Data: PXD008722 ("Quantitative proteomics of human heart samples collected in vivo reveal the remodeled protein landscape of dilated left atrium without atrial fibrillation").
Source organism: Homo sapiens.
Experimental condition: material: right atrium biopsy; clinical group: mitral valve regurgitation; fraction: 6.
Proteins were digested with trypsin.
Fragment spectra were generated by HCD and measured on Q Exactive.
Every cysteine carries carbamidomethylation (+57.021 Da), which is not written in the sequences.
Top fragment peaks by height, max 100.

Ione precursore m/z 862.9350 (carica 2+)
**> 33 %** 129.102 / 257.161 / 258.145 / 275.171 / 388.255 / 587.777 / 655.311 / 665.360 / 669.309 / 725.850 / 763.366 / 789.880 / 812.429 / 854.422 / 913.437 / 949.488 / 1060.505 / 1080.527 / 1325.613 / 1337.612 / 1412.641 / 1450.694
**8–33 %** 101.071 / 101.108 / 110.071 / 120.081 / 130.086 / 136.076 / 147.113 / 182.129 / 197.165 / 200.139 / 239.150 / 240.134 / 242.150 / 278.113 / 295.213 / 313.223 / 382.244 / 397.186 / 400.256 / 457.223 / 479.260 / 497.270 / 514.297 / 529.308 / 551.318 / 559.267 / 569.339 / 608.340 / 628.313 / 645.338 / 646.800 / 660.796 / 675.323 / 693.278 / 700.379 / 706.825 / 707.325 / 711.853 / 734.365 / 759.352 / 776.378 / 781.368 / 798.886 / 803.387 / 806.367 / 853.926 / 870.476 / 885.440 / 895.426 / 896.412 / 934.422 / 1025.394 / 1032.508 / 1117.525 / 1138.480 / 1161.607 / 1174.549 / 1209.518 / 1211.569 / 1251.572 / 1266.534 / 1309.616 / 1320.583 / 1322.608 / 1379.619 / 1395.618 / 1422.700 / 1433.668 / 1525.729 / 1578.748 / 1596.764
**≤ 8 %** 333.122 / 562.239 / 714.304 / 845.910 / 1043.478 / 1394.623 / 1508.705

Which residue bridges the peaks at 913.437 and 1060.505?
The separation is 147.068, consistent with phenylalanine (F) at residue mass 147.068.

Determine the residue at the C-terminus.
K = lysine.

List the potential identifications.
KALSNMMHFGGYIQK
Confidence: 0.99
Runners-up: nothing close

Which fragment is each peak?
y(1) = 147.11 | y(2) = 275.17 | y(3) = 388.26 | y(4) = 551.32 | y(5) = 608.34 | y(6) = 665.36 | y(7) = 812.43 | y(8) = 949.49 | y(9) = 1080.53 | y(10) = 1211.57 | y(11) = 1325.61 | y(12) = 1412.64 | y(12)(2+) = 706.83 | y(13) = 1525.73 | y(13)(2+) = 763.37 | y(14) = 1596.76 | y(14)(2+) = 798.89 | b(2) = 200.14 | b(3) = 313.22 | b(4) = 400.26 | b(5) = 514.30 | b(6) = 645.34 | b(7) = 776.38 | b(8) = 913.44 | b(8)(2+) = 457.22 | b(9) = 1060.51 | b(10) = 1117.53 | b(10)(2+) = 559.27 | b(11) = 1174.55 | b(11)(2+) = 587.78 | b(12) = 1337.61 | b(12)(2+) = 669.31 | b(13) = 1450.69 | b(13)(2+) = 725.85 | b(14) = 1578.75 | b(14)(2+) = 789.88 | y(1)-18 = 129.10 | y(1)-17 = 130.09 | y(2)-18 = 257.16 | y(2)-17 = 258.15 | y(12)-18 = 1394.62 | y(12)-17 = 1395.62 | y(13)-17 = 1508.71 | b(2)-18 = 182.13 | b(3)-18 = 295.21 | b(4)-18 = 382.24 | b(5)-17 = 497.27 | b(6)-17 = 628.31 | b(7)-17 = 759.35 | b(8)-18 = 895.43 | b(8)-17 = 896.41 | b(9)-17 = 1043.48 | b(12)-17 = 1320.58 | b(12)-17(2+) = 660.80 | b(13)-17 = 1433.67 | b(14)-17(2+) = 781.37 | a(1) = 101.11 | a(8) = 885.44 | a(9) = 1032.51 | a(12) = 1309.62 | a(13) = 1422.70 | prec-18(2+) = 853.93 | prec-17(2+) = 854.42 | internal-IQ = 242.15 | internal-GGY = 278.11 | internal-SNM = 333.12 | immonium Q = 101.07 | immonium H = 110.07 | immonium F = 120.08 | immonium Y = 136.08 | y(12)(2+)+i = 707.33

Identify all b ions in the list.
b2, b3, b4, b5, b6, b7, b8, b9, b10, b11, b12, b13 and b14.

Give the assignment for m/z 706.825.
What appears at m/z 706.825 is y(12)(2+), namely the last 12 residues (SNMMHFGGYIQK), charge 2+.

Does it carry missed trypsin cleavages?
1 altogether: after K1.

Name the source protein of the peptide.
Troponin T, cardiac muscle (TNNT2, P45379), residues 186 to 200.